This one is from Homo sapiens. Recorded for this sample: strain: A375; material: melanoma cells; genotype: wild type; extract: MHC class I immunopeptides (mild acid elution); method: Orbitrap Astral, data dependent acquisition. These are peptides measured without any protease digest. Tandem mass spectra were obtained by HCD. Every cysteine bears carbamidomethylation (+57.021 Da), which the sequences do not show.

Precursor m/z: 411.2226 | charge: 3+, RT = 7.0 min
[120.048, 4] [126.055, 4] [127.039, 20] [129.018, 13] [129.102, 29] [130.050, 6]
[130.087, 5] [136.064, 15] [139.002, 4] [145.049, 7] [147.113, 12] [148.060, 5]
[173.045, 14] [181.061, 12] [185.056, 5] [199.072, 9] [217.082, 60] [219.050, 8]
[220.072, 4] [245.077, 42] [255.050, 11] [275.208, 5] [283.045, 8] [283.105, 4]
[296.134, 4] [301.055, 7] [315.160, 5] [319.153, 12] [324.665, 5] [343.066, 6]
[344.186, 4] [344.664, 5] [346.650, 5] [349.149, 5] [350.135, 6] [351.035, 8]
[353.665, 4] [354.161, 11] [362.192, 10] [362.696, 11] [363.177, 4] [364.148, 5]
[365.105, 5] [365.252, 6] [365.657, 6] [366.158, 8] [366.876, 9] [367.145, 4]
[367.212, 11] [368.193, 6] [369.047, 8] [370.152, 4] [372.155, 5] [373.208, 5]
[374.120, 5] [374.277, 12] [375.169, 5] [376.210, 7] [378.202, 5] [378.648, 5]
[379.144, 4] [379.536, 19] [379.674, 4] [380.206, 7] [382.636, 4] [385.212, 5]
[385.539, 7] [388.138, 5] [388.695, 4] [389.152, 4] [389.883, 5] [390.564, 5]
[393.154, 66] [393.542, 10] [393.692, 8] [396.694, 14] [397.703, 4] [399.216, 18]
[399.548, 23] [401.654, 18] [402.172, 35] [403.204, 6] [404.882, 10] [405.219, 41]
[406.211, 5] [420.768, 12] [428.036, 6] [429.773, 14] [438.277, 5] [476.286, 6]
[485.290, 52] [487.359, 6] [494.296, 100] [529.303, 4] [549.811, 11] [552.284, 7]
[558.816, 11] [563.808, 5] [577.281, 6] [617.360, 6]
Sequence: DEEENKLVKK, 0.99
Monoisotopic mass: 1230.6456 Da
Mass error: +0.3 ppm
Bond coverage: 8 of 9
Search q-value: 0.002
Measured neutral mass: 1230.646 Da
Identified fragments: 129.102 y1-H2O, 130.087 y1-NH3, 147.113 y1, 217.082 a2, 245.077 b2, 275.208 y2, 364.148 b6-H2O++, 365.252 y6++, 374.120 b3, 374.277 y3, 388.138 int EEE, 405.219 precursor-H2O+++, 420.768 y7-H2O++, 429.773 y7++, 485.290 y8-H2O++, 487.359 y4, 494.296 y8++, 549.811 y9-H2O++, 558.816 y9++